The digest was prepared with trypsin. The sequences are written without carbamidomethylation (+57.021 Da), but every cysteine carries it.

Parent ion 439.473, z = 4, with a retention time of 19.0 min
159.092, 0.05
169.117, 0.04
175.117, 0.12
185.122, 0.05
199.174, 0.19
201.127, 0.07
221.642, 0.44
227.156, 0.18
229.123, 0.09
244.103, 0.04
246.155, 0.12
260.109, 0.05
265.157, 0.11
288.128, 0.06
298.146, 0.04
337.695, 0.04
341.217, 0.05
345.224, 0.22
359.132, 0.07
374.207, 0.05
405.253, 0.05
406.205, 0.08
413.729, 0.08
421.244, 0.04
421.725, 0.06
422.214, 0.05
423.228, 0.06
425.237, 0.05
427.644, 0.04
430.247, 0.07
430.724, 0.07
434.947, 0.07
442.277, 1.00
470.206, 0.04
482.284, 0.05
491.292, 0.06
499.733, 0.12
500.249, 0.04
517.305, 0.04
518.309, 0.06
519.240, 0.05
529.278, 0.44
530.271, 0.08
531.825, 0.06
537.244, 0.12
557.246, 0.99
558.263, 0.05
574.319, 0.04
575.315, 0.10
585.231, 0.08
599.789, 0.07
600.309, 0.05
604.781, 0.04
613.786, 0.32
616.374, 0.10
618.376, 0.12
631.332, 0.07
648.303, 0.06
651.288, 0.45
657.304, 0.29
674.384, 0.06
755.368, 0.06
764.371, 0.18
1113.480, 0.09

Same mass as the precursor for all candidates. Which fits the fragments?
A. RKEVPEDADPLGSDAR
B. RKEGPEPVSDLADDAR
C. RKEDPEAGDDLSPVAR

Pick C, RKEDPEAGDDLSPVAR.

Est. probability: 0.99
Labelled peaks:
m/z 175.12: y1
m/z 246.16: y2
m/z 345.22: y3
m/z 442.28: y4
m/z 221.64: y4^2
m/z 265.16: y5^2
m/z 529.28: b4
m/z 755.37: b6
m/z 499.73: b9^2
m/z 1113.48: b10
m/z 557.25: b10^2
m/z 613.79: b11^2
m/z 657.30: b12^2
m/z 604.78: b11-18^2
m/z 648.30: b12-18^2